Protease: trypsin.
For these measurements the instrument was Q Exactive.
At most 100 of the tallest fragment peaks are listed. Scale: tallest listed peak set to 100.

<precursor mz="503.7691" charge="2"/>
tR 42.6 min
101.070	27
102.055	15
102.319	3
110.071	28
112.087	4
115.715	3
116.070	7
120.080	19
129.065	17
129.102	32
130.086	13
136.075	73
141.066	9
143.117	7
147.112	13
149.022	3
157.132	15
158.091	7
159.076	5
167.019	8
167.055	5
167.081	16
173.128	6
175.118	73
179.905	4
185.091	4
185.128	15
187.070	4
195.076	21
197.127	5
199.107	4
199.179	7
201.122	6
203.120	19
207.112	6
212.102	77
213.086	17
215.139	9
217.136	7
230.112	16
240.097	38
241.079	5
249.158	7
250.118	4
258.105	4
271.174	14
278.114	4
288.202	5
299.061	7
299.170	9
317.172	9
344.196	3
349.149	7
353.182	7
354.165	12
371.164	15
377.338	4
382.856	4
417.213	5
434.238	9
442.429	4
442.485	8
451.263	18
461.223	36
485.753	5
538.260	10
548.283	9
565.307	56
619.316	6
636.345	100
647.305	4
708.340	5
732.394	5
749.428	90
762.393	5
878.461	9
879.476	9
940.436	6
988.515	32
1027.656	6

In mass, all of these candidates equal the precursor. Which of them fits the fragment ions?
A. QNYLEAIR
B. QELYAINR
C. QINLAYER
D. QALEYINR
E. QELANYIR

Choice E, QELANYIR. b and y ions matched to peaks: 3 for A, 5 for B, 3 for C, 3 for D and 8 for E.

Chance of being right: 99%
Peak assignments:
m/z 175.12: y1
m/z 288.20: y2
m/z 451.26: y3
m/z 565.31: y4
m/z 636.35: y5
m/z 749.43: y6
m/z 878.46: y7
m/z 258.11: b2
m/z 158.09: y1-17
m/z 271.17: y2-17
m/z 434.24: y3-17
m/z 548.28: y4-17
m/z 619.32: y5-17
m/z 732.39: y6-17
m/z 240.10: b2-18
m/z 241.08: b2-17
m/z 353.18: b3-18
m/z 354.17: b3-17
m/z 538.26: b5-18
m/z 101.07: a1
m/z 230.11: a2
m/z 157.13: internal LA-28
m/z 185.13: internal LA
m/z 250.12: internal NY-28
m/z 278.11: internal NY
m/z 299.17: internal LAN
m/z 349.15: internal ANY
m/z 102.06: imm(E)
m/z 112.09: imm(R-17)
m/z 136.08: imm(Y)